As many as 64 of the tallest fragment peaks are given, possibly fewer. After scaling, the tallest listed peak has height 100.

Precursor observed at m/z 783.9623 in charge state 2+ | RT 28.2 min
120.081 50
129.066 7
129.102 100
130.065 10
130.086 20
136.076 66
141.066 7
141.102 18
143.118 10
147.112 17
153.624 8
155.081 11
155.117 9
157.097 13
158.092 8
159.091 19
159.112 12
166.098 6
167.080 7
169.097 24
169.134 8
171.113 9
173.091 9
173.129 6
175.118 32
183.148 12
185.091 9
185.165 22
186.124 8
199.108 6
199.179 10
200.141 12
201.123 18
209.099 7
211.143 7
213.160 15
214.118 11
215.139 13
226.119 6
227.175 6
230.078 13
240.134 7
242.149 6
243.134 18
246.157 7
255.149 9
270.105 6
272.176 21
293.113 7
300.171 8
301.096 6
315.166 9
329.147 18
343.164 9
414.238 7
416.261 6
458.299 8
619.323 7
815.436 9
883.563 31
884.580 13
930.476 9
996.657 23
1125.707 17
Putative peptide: VGGDLEIVGIRPTLK
Certainty: confident
Molecular formula: C70H123N19O21
Precursor mass error: -2.6 ppm
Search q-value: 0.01
Measured neutral mass: 1565.910 Da
Peak assignments: 129.10 a2, 130.09 y1-NH3, 147.11 y1, 157.10 b2, 186.12 a3, 214.12 b3, 230.08 GGD internal, 329.15 b4, 343.16 GGDL internal, 458.30 y4, 883.56 y8, 996.66 y9, 1125.71 y10

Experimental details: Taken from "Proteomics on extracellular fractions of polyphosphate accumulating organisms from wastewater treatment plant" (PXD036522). Experimental condition: organism: polyphosphate accumulating organism enrichment (Ca. Accumulibacter, Dechloromonas); material: extracellular polymeric substances of enrichment biomass; treatment: 13C-acetate labelling; medium: mineral medium with acetate and yeast extract; setting: anaerobic-aerobic sequencing batch reactor, end of aerobic phase; extract: alkaline EPS extraction (0.1 M NaOH, 80 °C). Protein cleavage by trypsin. Fragment spectra were generated by HCD and measured on Q Exactive.